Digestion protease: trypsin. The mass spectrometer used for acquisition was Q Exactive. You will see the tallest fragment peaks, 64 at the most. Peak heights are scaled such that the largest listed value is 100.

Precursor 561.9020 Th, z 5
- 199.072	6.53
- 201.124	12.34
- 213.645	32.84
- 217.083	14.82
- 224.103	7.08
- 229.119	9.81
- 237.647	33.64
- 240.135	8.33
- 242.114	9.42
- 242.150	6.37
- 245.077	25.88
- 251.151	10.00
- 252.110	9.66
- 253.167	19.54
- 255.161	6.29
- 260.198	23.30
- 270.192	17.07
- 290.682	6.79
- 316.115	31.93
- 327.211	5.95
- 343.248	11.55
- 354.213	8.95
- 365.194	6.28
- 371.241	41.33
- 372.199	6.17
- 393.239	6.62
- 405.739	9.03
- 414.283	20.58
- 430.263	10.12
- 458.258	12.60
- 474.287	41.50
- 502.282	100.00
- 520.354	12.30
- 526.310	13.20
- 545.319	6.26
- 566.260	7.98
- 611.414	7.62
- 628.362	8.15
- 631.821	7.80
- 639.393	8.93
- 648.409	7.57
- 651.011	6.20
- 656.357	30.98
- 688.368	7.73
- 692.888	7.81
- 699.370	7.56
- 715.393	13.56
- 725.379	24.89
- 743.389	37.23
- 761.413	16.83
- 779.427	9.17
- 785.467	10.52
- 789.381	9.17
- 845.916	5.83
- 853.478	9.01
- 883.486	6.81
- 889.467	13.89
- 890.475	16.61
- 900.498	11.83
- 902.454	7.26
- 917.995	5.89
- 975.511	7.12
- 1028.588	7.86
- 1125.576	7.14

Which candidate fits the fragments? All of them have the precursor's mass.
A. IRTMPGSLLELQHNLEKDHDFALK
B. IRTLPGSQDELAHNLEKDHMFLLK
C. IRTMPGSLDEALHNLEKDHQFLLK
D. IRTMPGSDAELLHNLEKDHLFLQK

C
Ion matches (b and y): 9 for A, 5 for B, 19 for C and 14 for D.

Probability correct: 99%
Peak annotations: 201.12 -> internal-SL; 217.08 -> internal-DE-CO; 224.10 -> internal-PGS-H2O; 229.12 -> internal-LD; 242.11 -> internal-PGS; 245.08 -> internal-DE; 251.15 -> internal-LH; 252.11 -> internal-HN; 253.17 -> b2-NH3; 260.20 -> y2; 270.19 -> b2; 316.12 -> internal-DEA; 343.25 -> a3; 354.21 -> b3-NH3; 365.19 -> internal-LHN; 371.24 -> b3; 372.20 -> b7^2; 393.24 -> y6^2; 474.29 -> a4; 502.28 -> b4; 520.35 -> y4; 628.36 -> a6; 648.41 -> y5; 656.36 -> b6; 688.37 -> y17^3; 692.89 -> y11^2; 715.39 -> a7; 725.38 -> b7-H2O; 743.39 -> b7; 761.41 -> y12^2; 785.47 -> y6; 853.48 -> y14^2; 900.50 -> y7; 918.00 -> y15^2; 975.51 -> y16^2; 1028.59 -> y8